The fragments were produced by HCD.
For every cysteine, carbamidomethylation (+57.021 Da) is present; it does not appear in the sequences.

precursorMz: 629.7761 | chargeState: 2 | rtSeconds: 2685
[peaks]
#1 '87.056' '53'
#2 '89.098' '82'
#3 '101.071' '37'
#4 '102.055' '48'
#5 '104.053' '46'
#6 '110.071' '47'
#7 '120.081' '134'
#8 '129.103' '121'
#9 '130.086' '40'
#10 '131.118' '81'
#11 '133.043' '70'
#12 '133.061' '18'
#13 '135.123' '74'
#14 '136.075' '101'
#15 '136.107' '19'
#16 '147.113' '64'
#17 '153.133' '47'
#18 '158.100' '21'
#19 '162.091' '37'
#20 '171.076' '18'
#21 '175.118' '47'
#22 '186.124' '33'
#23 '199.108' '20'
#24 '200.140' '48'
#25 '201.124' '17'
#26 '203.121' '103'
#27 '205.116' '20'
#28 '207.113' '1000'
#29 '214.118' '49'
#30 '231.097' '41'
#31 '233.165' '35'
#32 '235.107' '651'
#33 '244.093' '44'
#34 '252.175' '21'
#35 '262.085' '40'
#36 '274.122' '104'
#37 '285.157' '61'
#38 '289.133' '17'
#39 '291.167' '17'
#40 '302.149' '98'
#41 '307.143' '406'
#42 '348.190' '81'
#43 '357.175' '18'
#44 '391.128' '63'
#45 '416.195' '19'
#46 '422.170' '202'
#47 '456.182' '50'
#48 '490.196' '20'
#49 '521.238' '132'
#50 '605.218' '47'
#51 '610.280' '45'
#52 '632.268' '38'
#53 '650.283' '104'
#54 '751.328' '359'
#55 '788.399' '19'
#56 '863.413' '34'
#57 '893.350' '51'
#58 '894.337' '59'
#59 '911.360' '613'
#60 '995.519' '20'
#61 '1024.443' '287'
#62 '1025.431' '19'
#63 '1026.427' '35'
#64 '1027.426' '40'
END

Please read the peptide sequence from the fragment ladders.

The precursor has m/z 629.7761 and charge 2+, which gives a neutral mass of 1257.538 Da.

We read the y series from the C-terminus, starting from water plus a proton (19.018):
y1 147.113: +128.095 = K
y2 307.143: +160.030 = C(+57.02)
y3 422.170: +115.027 = D
y4 521.238: +99.068 = V
y5 650.283: +129.045 = E
y6 751.328: +101.045 = T
y7 911.360: +160.032 = C(+57.02)
y8 1024.443: +113.083 = L/I
From the end of the y ladder to the whole peptide (MH+): 234.10 = possibly A + Y, or F + S, or H + P

Reading from the N-terminal end, the b series starts at a proton (1.007):
b2 235.107: +234.100 = possibly A + Y, or F + S, or H + P
b3 348.190: +113.083 = L/I

These singly charged ions give only part of the sequence: <234.100>LCTEVDCK. I and L are not distinguished.

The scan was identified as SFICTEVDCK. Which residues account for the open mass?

- SF: calculated 234.100, observed 234.100
Whole peptide: calculated 1257.537 Da, measured 1257.538.

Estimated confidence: 99%
Labelled peaks: 147.11 = y1; 307.14 = y2; 422.17 = y3; 521.24 = y4; 650.28 = y5; 751.33 = y6; 911.36 = y7; 456.18 = y7^2; 1024.44 = y8; 235.11 = b2; 348.19 = b3; 129.10 = y1-H2O; 130.09 = y1-NH3; 289.13 = y2-H2O; 632.27 = y5-H2O; 893.35 = y7-H2O; 894.34 = y7-NH3; 207.11 = a2; 231.10 = int TE; 262.09 = int CT; 274.12 = int IC; 391.13 = int CTE; 490.20 = int CTEV; 102.06 = imm(E); 120.08 = imm(F); 133.04 = imm(C(cam))